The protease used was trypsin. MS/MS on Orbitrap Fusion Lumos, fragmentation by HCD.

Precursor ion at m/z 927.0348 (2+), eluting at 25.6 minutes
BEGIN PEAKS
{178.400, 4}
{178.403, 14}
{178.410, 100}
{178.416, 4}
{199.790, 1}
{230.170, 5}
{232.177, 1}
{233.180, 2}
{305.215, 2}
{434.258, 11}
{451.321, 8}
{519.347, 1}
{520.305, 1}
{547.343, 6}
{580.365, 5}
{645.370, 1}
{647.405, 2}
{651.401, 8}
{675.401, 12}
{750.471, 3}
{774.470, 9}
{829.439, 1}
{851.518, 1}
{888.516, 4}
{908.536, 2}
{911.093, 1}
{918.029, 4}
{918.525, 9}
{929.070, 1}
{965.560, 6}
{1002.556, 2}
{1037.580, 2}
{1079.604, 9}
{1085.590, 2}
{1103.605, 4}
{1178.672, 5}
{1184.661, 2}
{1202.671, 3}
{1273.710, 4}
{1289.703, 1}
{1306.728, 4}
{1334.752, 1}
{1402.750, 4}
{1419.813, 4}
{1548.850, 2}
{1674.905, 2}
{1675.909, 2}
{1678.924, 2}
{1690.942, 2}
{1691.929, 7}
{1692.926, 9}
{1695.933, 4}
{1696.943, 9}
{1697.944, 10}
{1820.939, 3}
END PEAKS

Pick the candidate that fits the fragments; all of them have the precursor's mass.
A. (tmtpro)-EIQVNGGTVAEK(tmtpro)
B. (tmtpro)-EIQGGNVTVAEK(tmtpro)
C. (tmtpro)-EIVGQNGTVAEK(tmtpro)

(tmtpro)-EIQVNGGTVAEK(tmtpro), labeled A. Count the b and y ions that match: 21 for A, 16 for B and 15 for C.

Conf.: 99%
Explained peaks: 305.215 whole tag, 434.258 b1, 451.321 y1, 519.347 a2, 547.343 b2, 580.365 y2, 647.405 a3, 651.401 y3, 675.401 b3, 750.471 y4, 774.470 b4, 851.518 y5, 888.516 b5, 908.536 y6, 918.029 precursor-H2O++, 918.525 precursor-NH3++, 965.560 y7, 1002.556 b7, 1079.604 y8, 1085.590 b8-H2O, 1103.605 b8, 1178.672 y9, 1184.661 b9-H2O, 1202.671 b9, 1273.710 b10, 1289.703 y10-NH3, 1306.728 y10, 1402.750 b11, 1419.813 y11